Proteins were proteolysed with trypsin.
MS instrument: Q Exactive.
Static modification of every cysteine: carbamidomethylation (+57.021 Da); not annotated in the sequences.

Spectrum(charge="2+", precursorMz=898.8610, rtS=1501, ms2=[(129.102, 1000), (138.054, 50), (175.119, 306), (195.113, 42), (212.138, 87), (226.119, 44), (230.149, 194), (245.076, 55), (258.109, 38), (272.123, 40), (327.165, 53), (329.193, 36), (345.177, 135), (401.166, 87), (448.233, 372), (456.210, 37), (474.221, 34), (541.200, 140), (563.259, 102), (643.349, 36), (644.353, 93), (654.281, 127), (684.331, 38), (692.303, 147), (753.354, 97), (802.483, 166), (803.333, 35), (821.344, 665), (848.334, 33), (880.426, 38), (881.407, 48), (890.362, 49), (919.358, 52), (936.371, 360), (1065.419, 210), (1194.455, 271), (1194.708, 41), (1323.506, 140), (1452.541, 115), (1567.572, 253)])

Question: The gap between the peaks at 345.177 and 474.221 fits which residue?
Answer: Here the gap is 129.044, a match for glutamate (E) with its residue mass of 129.043.

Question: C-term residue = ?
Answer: Arginine (R)

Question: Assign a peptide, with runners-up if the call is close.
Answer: TKDEEEEDEEDCIR [almost certain, 99%]

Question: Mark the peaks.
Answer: 175.12 y1 | 212.14 b2-H2O | 230.15 b2 | 245.08 int DE | 327.17 b3-H2O | 345.18 b3 | 448.23 y3 | 456.21 b4-H2O | 474.22 b4 | 563.26 y4 | 692.30 y5 | 803.33 y6-H2O | 821.34 y6 | 848.33 y13 2+ | 936.37 y7 | 1065.42 y8 | 1194.46 y9 | 1323.51 y10 | 1452.54 y11 | 1567.57 y12

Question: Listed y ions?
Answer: y1, y3, y4, y5, y6, y7, y8, y9, y10, y11, y12 and y13.

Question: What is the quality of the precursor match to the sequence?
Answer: We calculate m/z 898.8600, so the error is +1.1 ppm.